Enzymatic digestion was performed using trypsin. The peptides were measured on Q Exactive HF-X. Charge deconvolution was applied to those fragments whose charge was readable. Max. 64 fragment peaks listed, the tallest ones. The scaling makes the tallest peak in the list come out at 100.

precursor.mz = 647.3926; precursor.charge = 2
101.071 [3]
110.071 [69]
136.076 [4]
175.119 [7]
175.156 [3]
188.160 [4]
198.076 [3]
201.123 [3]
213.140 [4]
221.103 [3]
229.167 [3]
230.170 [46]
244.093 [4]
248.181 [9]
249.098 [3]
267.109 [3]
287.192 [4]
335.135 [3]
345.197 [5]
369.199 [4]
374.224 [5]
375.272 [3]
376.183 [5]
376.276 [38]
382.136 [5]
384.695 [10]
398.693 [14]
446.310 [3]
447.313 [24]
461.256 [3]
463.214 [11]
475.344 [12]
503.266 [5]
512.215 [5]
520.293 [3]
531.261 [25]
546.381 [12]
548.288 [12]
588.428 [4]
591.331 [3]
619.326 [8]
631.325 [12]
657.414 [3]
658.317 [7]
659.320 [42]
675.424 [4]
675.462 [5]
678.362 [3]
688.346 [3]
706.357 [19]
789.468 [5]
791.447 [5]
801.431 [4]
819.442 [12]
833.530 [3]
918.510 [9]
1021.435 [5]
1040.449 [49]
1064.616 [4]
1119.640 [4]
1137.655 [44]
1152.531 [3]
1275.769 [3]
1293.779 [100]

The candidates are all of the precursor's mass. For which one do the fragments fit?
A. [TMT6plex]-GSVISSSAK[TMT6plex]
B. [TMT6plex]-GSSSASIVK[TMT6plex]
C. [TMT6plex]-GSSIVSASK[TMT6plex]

Option B. Matched fragment ions of the b and y series: 5 for A, 13 for B and 6 for C.

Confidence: confident
Peak assignments:
* 376.276 = y1
* 475.344 = y2
* 588.428 = y3
* 675.462 = y4
* 833.530 = y6
* 287.192 = b1
* 374.224 = b2
* 461.256 = b3
* 548.288 = b4
* 619.326 = b5
* 706.357 = b6
* 819.442 = b7
* 918.510 = b8
* 688.346 = b6-H2O
* 801.431 = b7-H2O
* 520.293 = a4
* 591.331 = a5
* 678.362 = a6
* 791.447 = a7
* 1293.779 = precursor
* 230.170 = tag ion